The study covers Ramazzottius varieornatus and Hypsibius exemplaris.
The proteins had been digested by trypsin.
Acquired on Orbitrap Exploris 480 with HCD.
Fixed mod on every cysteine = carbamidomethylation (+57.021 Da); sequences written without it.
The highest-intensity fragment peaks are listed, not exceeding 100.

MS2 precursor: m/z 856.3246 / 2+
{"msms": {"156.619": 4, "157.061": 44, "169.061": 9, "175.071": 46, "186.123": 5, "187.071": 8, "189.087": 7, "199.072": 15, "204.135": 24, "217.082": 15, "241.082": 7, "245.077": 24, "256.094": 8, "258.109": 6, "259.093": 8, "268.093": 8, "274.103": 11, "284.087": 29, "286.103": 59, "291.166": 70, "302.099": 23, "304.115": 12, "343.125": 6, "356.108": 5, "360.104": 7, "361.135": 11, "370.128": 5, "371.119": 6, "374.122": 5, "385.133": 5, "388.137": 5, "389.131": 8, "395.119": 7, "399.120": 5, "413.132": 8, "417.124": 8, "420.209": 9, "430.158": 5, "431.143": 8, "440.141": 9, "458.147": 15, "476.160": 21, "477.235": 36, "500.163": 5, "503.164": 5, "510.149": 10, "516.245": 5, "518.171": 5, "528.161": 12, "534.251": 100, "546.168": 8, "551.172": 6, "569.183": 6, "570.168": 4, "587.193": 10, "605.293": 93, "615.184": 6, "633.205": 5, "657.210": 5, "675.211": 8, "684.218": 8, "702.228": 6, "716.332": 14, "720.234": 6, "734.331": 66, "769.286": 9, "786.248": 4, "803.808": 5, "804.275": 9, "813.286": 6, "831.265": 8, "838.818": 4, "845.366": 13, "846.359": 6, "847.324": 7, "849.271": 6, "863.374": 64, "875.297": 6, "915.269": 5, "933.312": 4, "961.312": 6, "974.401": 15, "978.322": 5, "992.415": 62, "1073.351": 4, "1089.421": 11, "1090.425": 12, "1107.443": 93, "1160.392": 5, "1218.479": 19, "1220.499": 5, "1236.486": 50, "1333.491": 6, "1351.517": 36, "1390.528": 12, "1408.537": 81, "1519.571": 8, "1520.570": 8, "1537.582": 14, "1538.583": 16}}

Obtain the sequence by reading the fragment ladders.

The precursor has m/z 856.3246 and charge 2+, which gives a neutral mass of 1710.635 Da.

y ladder, starting at 19.018 for water plus a proton, read from the C-terminus:
y2 204.135: +185.117 = a gap that could be G + K
y3 291.166: +87.031 = S
y4 420.209: +129.043 = E
y5 477.235: +57.026 = G
y6 534.251: +57.016 = G
y7 605.293: +71.042 = A
y8 734.331: +129.038 = E
y9 863.374: +129.043 = E
y10 992.415: +129.041 = E
y11 1107.443: +115.028 = D
y12 1236.486: +129.043 = E
y13 1351.517: +115.031 = D
y14 1408.537: +57.020 = G
y15 1537.582: +129.045 = E
Gap between the last y ion and the whole peptide (MH+): 174.06 = a mass that would fit S + S

The b ions, taken from the N-terminus, build up from a proton (1.007):
b2 175.071: +174.064 = a mass that would fit S + S
b3 304.115: +129.044 = E
b4 361.135: +57.020 = G
b5 476.160: +115.025 = D
b7 720.234: +244.074 = a gap that could be D + E, or M(+15.99) + P
b8 849.271: +129.037 = E
b9 978.322: +129.051 = E

Reading, N- to C-terminus: [gap 174.064]EGDEDEEEAGGES[gap 185.117] (unresolved stretches are given as masses).

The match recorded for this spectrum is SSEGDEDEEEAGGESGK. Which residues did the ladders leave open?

The gap of 174.064 is SS, calculated 174.064.
The gap of 185.117 is GK, calculated 185.116.
The peptide's calculated mass is 1710.634 Da.

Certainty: firm, 99%
Matched peaks: {"y2": 204.14, "y3": 291.17, "y4": 420.21, "y5": 477.24, "y6": 534.25, "y7": 605.29, "y8": 734.33, "y9": 863.37, "y10": 992.42, "y11": 1107.44, "y12": 1236.49, "y13": 1351.52, "y14": 1408.54, "y15": 1537.58, "y15++": 769.29, "b2": 175.07, "b3": 304.12, "b4": 361.14, "b5": 476.16, "b7": 720.23, "b8": 849.27, "b9": 978.32, "y2-H2O": 186.12, "y6-H2O": 516.25, "y9-H2O": 845.37, "y9-NH3": 846.36, "y10-H2O": 974.40, "y11-H2O": 1089.42, "y11-NH3": 1090.43, "y12-H2O": 1218.48, "y13-H2O": 1333.49, "y14-H2O": 1390.53, "y15-H2O": 1519.57, "y15-NH3": 1520.57, "y16-H2O++": 803.81, "b2-H2O": 157.06, "b3-H2O": 286.10, "b4-H2O": 343.13, "b5-H2O": 458.15, "b6-H2O": 587.19, "b7-H2O": 702.23, "b8-H2O": 831.27, "b11-H2O": 1160.39, "p-H2O++": 847.32, "internal EG-H2O": 169.06, "internal EG": 187.07, "internal SE-CO": 189.09, "internal SE-H2O": 199.07, "internal SE": 217.08, "internal EE-H2O": 241.08, "internal DE": 245.08, "internal SEG-H2O": 256.09, "internal EAG": 258.11, "internal EE": 259.09, "internal SEG": 274.10, "internal EGD-H2O": 284.09, "internal EGD": 302.10, "internal EDE-H2O": 356.11, "internal DED": 360.10, "internal EDE": 374.12, "internal EEE": 388.14, "internal SEGD": 389.13, "internal GDED": 417.12, "internal EGDE": 431.14, "internal EDEE": 503.16, "y15 iso1": 1538.58}